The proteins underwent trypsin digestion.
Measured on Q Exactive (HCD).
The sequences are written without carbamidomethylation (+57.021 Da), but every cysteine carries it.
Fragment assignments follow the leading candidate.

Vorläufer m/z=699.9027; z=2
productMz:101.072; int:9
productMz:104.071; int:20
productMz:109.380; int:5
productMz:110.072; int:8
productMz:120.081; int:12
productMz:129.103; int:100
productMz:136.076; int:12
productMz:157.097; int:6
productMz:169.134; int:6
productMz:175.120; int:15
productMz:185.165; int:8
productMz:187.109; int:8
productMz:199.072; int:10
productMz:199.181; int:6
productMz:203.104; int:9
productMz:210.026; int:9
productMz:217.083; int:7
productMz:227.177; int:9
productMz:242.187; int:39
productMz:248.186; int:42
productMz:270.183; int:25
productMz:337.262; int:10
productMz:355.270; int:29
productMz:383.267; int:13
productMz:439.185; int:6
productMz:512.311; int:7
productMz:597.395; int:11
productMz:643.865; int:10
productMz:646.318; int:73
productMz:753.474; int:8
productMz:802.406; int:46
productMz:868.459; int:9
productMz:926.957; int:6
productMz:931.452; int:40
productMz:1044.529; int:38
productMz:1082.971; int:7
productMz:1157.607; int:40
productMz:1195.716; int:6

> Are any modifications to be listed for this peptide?
No, there is none to report.

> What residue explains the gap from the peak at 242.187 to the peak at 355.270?
Observed difference: 113.083. Matching residue: leucine or isoleucine (L/I). Residue mass: 113.084.

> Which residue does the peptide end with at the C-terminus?
The residue is arginine (R).

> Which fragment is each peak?
175.120	y1 +R
646.318	y6
802.406	y8 +GV
931.452	y9 +E
1044.529	y10 +L
1157.607	y11 +I
242.187	b2 +IK
355.270	b3 +I
597.395	b5 +LE
753.474	b7 +GV
337.262	b3-18
129.103	internal-GV-28
157.097	internal-GV
199.072	internal-SE-18
199.181	internal-IL-28
217.083	internal-SE
227.177	internal-IL

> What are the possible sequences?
{"IKILEGVPGTSER": 0.99}

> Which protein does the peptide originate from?
K Homology domain-containing protein (AXG93_392s1400, A0A176WRQ4), residues 107 to 119 (shared; other genes: 1).